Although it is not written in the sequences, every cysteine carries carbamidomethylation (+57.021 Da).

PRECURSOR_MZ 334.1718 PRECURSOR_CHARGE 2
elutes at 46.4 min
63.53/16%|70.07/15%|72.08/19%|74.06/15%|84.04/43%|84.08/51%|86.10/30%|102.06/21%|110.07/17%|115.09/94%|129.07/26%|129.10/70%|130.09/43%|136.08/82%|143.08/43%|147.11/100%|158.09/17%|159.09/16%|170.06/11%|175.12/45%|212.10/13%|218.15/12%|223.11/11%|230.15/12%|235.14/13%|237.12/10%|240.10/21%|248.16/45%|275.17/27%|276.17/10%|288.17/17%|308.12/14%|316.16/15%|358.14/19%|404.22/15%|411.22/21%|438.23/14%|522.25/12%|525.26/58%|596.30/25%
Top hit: AASYGAK
Estimated probability: 90%
Modified residues: none
Precursor mass error: -6.9 ppm
Matched intensity: 57%
Precursor neutral mass: 666.329 Da
Residues the ladder does not order: none
Labelled peaks: imm K-NH3 (84.08) | a2 (115.09) | internal GA (129.07) | y1-H2O (129.10) | y1-NH3 (130.09) | imm Y (136.08) | b2 (143.08) | y1 (147.11) | b3-H2O (212.10) | y2 (218.15) | y3 (275.17) | y4 (438.23) | y5 (525.26) | y6 (596.30)

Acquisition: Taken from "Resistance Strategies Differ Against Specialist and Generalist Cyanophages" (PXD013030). The digestion used trypsin. Mass spectrometer Q Exactive, fragmentation HCD.